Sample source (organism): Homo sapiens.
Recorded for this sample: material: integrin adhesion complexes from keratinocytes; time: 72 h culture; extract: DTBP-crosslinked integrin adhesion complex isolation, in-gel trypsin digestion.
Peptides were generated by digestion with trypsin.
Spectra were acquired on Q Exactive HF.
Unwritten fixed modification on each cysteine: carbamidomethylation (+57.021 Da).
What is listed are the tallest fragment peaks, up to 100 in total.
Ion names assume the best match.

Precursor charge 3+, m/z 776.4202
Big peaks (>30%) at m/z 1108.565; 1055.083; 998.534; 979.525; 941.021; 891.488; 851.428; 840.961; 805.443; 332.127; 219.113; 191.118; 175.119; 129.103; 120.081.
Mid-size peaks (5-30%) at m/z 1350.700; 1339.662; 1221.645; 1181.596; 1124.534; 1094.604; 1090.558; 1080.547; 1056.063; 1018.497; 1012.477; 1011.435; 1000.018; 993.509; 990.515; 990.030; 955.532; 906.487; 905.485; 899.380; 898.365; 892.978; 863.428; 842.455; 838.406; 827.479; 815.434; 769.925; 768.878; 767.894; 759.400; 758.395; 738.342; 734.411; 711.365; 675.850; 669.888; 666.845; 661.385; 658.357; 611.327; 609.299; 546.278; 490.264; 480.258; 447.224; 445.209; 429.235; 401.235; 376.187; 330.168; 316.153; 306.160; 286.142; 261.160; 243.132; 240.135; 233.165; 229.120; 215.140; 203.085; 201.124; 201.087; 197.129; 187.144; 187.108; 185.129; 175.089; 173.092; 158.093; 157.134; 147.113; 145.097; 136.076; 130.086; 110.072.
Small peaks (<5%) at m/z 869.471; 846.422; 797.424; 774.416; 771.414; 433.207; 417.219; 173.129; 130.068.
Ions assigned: 175.119 (y1 +R), 842.455 (y8), 955.532 (y9 +L), 669.888 (y12(2+) +NIR), 734.411 (y13(2+) +E), 769.925 (y14(2+) +A), 805.443 (y15(2+) +A), 840.961 (y16(2+) +A), 891.488 (y17(2+) +T), 941.021 (y18(2+) +V), 998.534 (y19(2+) +D), 1055.083 (y20(2+) +I), 219.113 (b2 +AF), 447.224 (b4 +ID), 158.093 (y1-NH3), 1094.604 (y10-NH3), 990.030 (y19-NH3(2+)), 191.118 (a2), 145.097 (int. TA-CO), 173.092 (int. TA), 173.129 (int. VT-CO), 201.087 (int. AE), 201.124 (int. VT), 229.120 (int. ID), 233.165 (int. FI-CO), 261.160 (int. FI), 316.153 (int. DVT), 376.187 (int. FID), 429.235 (int. IDVT), 120.081 (F immonium)
Proposed peptide: AFIDVTAAAENIRLPNAGTQVR
Certainty: 99%
Not ruled out: nothing close
Elemental formula: C101H167N31O32; Calculated mass: 2326.2393 Da; Precursor mass error: -0.2 ppm; Intensity explained: 48%; Backbone bonds with an ion: 12 of 21; Species: Homo sapiens; Residues the ladder does not order: A1-F2, N11-R13, P15-V21